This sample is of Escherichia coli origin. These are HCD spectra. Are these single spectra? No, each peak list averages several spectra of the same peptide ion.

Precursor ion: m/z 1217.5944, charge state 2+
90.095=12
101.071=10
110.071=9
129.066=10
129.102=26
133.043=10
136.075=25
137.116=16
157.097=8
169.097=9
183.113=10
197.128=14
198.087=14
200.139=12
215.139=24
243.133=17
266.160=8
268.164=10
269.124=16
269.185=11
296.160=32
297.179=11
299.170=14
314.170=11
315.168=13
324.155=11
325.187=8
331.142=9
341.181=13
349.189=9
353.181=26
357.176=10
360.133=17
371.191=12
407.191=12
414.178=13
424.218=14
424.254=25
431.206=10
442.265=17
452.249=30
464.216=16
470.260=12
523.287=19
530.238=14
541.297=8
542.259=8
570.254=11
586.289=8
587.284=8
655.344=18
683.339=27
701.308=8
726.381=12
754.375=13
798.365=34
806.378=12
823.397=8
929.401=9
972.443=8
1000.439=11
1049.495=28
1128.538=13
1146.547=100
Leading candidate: ELAGVAGC(+57.02)AVAIAPPEM(+57.02)YIDMAK
Assignment confidence: leaning
Also possible: ELAGVAGC(+57.02)AVAIAPPE(+57.02)MYIDMAK (doubtful)
Protein: Triosephosphate isomerase (tpiA, P0A858)
Position in protein: 29-51
Taxon: Escherichia coli
Explained peaks for the first candidate: {"y1-H2O+": 129.102, "imm(C(cam))": 133.043, "imm(Y)": 136.075, "y2-H2O+": 200.139, "a2+": 215.139, "b2+": 243.133, "b3-H2O+": 296.160, "internal AGVA": 299.170, "b3+": 314.170, "internal PPE": 324.155, "internal C(+57.02)AV": 331.142, "y3+": 349.189, "b4-H2O+": 353.181, "internal AGC(+57.02)A": 360.133, "b4+": 371.191, "a5+": 442.265, "b5-H2O+": 452.249, "y4+": 464.216, "b5+": 470.260, "b6-H2O+": 523.287, "b6+": 541.297}